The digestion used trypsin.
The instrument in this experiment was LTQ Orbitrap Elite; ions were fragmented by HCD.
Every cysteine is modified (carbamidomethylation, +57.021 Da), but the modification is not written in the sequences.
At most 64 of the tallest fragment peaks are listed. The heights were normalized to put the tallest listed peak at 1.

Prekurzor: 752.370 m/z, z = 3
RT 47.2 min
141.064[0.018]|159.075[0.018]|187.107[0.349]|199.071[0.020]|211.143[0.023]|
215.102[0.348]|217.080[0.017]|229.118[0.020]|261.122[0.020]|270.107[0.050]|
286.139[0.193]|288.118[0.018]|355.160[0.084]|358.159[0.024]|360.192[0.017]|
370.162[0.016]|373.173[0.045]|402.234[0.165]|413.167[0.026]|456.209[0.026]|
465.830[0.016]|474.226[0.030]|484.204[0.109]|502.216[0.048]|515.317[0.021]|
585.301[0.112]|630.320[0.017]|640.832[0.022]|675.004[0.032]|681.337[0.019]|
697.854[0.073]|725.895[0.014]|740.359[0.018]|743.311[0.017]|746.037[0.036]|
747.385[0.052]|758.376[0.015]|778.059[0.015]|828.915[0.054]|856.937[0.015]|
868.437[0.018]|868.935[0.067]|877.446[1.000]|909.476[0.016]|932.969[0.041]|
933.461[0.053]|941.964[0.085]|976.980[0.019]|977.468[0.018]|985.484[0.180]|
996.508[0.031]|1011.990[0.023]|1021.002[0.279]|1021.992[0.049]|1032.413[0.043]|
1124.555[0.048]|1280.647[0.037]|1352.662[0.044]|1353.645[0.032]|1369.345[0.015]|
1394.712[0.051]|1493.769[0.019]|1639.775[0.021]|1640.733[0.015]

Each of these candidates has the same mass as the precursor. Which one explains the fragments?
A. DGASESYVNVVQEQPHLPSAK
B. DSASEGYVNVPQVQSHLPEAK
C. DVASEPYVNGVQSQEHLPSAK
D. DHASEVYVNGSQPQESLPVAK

Chosen: C (DVASEPYVNGVQSQEHLPSAK).

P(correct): 99%
Identified fragments: [(141.064, "int AS-18"), (159.075, "int AS"), (187.107, "a2"), (199.071, "int SE-18"), (211.143, "int LP"), (215.102, "b2"), (217.080, "int SE"), (261.122, "int PY"), (270.107, "int ASE-18"), (286.139, "b3"), (288.118, "int ASE"), (355.160, "b4-18"), (360.192, "int PYV"), (373.173, "b4"), (402.234, "y4"), (484.204, "b5-18"), (502.216, "b5"), (515.317, "y5"), (630.320, "int PYVNGV"), (640.832, "y12^2"), (697.854, "y13^2"), (747.385, "y14^2"), (828.915, "y15^2"), (868.437, "y16-18^2"), (868.935, "y16-17^2"), (877.446, "y16^2"), (909.476, "y8"), (932.969, "y17-18^2"), (933.461, "y17-17^2"), (941.964, "y17^2"), (976.980, "y18-17^2"), (985.484, "y18^2"), (996.508, "y9"), (1011.990, "y19-18^2"), (1021.002, "y19^2"), (1124.555, "y10"), (1280.647, "y12"), (1394.712, "y13"), (1493.769, "y14")]